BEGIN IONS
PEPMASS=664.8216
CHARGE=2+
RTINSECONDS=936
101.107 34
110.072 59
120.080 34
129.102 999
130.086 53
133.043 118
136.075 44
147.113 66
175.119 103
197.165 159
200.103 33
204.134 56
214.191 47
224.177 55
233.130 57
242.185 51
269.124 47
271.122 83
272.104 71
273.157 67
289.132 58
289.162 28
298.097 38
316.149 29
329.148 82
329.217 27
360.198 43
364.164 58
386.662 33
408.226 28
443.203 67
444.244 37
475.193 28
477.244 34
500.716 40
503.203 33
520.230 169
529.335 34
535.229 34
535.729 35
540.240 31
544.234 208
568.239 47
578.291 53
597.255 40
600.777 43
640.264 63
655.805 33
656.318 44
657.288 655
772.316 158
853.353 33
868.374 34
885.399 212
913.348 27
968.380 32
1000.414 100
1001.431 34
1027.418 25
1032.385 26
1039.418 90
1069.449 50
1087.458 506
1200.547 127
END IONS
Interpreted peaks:
| m/z | ion |
|---|---|
| 101.107 | a1 |
| 110.072 | immonium H |
| 133.043 | immonium C(cam) |
| 175.119 | y1 |
| 214.191 | a2 |
| 224.177 | b2-H2O |
| 242.185 | b2 |
| 289.162 | y2 |
| 298.097 | internal HC(cam) |
| 316.149 | internal ISD |
| 329.148 | y5 2+ |
| 329.217 | b3 |
| 360.198 | y3 |
| 386.662 | y6 2+ |
| 443.203 | y7 2+ |
| 444.244 | b4 |
| 500.716 | y8 2+ |
| 503.203 | y4-NH3 |
| 520.230 | y4 |
| 535.229 | y9-H2O 2+ |
| 535.729 | y9-H2O 2+ 13C |
| 544.234 | y9 2+ |
| 600.777 | y10 2+ |
| 640.264 | y5-NH3 |
| 657.288 | y5 |
| 772.316 | y6 |
| 868.374 | y7-NH3 |
| 885.399 | y7 |
| 1069.449 | y9-H2O |
| 1087.458 | y9 |
| 1200.547 | y10 |
Best candidate: KISDLDHC(cam)ANR, probability 0.99
PTMs: carbamidomethylation on C8
Formula: C53H89N19O19S
Error: -1.2 ppm
Matched intensity: 55%
Cleavages seen: 10 of 10
Measured neutral mass: 1327.629 Da

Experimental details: Recorded for this sample: run type: standard. Precursors were fragmented using HCD. These are synthetic peptides, not a digest.